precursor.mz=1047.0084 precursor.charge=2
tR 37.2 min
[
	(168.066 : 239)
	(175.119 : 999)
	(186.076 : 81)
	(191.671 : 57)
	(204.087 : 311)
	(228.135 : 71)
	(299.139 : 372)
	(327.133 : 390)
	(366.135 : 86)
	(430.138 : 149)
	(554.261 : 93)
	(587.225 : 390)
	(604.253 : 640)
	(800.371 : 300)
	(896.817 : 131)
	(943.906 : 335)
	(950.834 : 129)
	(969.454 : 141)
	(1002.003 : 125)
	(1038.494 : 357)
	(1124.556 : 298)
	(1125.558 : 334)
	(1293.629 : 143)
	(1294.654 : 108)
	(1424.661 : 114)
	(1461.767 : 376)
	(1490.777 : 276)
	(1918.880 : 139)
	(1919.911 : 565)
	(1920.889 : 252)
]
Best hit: YYLNVC[Carbamidomethyl]RPLNPVPGC[Carbamidomethyl]DR (90%)
Mods: carbamidomethylation on C6 and carbamidomethylation on C15; Theoretical neutral mass: 2091.9983 Da; Explained intensity: 60%; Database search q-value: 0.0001; From protein: Cation-independent mannose-6-phosphate receptor (Igf2r, Q07113); Taxon: Mus musculus; Neutral mass: 2092.002 Da
Marked peaks:
175.119	y1
228.135	LN internal
299.139	a2
327.133	b2
430.138	PGC[Carbamidomethyl]D internal
554.261	b4
587.225	y5-NH3
604.253	y5
800.371	y7
969.454	b7
1038.494	precursor-NH3^2
1124.556	y10
1125.558	y10 13C
1293.629	b10
1918.880	b16

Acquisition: The sample under study is from Mus musculus. The sample: strain: GAN-KP gastric cancer cells; material: extracellular vesicles from conditioned medium. For digestion, trypsin was used. Note that the instrument was Q Exactive.